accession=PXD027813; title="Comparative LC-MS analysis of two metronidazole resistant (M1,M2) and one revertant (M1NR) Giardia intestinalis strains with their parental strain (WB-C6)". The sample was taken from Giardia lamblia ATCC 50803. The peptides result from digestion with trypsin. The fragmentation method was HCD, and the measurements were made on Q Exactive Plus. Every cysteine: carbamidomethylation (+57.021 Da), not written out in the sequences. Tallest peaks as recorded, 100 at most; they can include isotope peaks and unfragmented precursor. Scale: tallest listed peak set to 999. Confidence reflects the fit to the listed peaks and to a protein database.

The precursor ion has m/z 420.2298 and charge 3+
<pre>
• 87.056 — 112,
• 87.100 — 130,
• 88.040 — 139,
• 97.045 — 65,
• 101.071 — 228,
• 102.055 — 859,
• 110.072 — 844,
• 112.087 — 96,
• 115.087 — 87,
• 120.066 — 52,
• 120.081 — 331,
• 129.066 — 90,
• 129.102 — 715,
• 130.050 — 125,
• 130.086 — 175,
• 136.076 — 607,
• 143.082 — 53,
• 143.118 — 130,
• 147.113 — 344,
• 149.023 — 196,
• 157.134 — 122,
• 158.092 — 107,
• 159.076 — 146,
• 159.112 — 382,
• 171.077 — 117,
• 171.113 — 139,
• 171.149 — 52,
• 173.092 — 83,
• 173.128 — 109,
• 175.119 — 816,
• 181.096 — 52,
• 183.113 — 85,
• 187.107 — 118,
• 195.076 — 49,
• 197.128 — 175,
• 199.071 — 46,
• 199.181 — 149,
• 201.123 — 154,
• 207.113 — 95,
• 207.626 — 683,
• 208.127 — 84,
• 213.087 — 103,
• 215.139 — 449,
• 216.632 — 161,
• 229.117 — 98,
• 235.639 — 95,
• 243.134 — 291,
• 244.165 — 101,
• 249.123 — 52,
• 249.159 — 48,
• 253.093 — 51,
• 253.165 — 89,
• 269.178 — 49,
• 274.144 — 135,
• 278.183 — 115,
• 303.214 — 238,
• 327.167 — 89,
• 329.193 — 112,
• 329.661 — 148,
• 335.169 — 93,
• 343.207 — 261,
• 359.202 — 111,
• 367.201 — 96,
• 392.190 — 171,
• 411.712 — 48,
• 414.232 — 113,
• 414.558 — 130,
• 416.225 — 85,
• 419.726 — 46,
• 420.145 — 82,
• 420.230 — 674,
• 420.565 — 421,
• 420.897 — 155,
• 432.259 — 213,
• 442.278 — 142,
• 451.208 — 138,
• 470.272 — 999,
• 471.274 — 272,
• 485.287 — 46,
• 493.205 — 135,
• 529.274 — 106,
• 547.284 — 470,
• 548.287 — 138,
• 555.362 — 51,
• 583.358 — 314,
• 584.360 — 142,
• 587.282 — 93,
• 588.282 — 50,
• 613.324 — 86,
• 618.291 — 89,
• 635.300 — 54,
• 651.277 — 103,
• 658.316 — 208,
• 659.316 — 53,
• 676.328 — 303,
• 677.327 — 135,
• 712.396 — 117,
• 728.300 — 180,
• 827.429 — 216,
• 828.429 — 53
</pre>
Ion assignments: y1 +R (175.119) | y2 +K (303.214) | y3 +E (432.259) | y3(2+) (216.632) | y4 +D (547.284) | y4(2+) (274.144) | y5 +E (676.328) | b4 (470.272) | b4(2+) (235.639) | b5 +I (583.358) | b6 +E (712.396) | b7 +D (827.429) | y1-NH3 (158.092) | y3-H2O(2+) (207.626) | y4-H2O (529.274) | y5-H2O (658.316) | y5-H2O(2+) (329.661) | b2-NH3 (253.165) | a4 (442.278) | a5 (555.362) | p-H2O(3+) (414.232) | p-NH3(3+) (414.558) | p(3+) (420.230) | imm. D (88.040) | imm. E (102.055) | imm. R-NH3 (112.087) | y3-H2O(2+)+i (208.127) | p(3+)+i (420.565) | p(3+)+2i (420.897) | b4+i (471.274) | y4+i (548.287) | b5+i (584.360) | y5-H2O+i (659.316) | y5+i (677.327) | b7+i (828.429)
Interpretation: LRAEIEDEKR
Certainty: 0.99
Chemical formula: C52H91N17O19; Theoretical neutral mass: 1257.6677 Da; Error: -0.1 ppm; Backbone bonds with an ion: 6 of 9; Protein match: Median body protein (GL50803_0016343, A8BER9); Protein positions: 204-213; Precursor neutral mass: 1257.668 Da; Residues whose order the peaks leave open: L1-E4